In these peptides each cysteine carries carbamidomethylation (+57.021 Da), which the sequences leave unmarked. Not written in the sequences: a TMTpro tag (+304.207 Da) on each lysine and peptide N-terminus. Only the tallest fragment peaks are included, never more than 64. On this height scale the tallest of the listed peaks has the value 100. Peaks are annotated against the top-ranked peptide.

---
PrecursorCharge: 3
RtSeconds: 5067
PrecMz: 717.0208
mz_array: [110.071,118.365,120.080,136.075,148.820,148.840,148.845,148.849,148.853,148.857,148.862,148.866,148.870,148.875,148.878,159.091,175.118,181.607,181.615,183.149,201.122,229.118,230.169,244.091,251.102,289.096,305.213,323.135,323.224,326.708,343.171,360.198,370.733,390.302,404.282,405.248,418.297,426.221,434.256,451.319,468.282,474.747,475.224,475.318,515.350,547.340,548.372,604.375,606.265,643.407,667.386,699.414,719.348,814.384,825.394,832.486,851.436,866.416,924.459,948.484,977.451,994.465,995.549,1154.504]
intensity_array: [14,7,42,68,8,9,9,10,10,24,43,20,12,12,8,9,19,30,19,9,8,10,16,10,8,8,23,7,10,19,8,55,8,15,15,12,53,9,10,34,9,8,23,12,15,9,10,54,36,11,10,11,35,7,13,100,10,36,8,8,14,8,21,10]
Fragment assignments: y1 (175.118), y3 (360.198), y4 (475.224), y5 (606.265), y6 (719.348), y7 (866.416), y8 (994.465), y9 (1154.504), b1 (418.297), b2 (604.375), b4 (832.486), b5 (995.549), y3-NH3 (343.171), y8-NH3 (977.451), a1 (390.302), internal-LD-CO (201.122), internal-LD (229.118), internal-DQ (244.091), internal-CQ (289.096), F immonium (120.080), Y immonium (136.075), W immonium (159.091), tag ion (305.213)
Call: LWLDYCQFLMDQGR (99%)
Formula: C91[13C]7H146N22[15N]2O26S2
Theoretical neutral mass: 2148.0457 Da
Bond coverage: 11 of 13
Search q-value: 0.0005
Organism: Homo sapiens
Order taken from the database: L3-D4, Q12-G13

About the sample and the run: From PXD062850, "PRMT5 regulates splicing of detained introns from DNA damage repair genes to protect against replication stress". The sample originates from Homo sapiens. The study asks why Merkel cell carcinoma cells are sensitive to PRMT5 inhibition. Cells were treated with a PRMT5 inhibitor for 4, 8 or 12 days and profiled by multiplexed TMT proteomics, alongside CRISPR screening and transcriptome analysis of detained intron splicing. Urea lysis, reduction and alkylation, chloroform-methanol precipitation, LysC/trypsin digestion, TMT labelling, basic pH reversed-phase fractionation (96 concatenated to 24, 12 analysed), LC-MS/MS on Orbitrap Eclipse. Conditions of this sample: material: Merkel cell carcinoma cells. The sample was digested using trypsin. Acquired on Orbitrap Eclipse with HCD.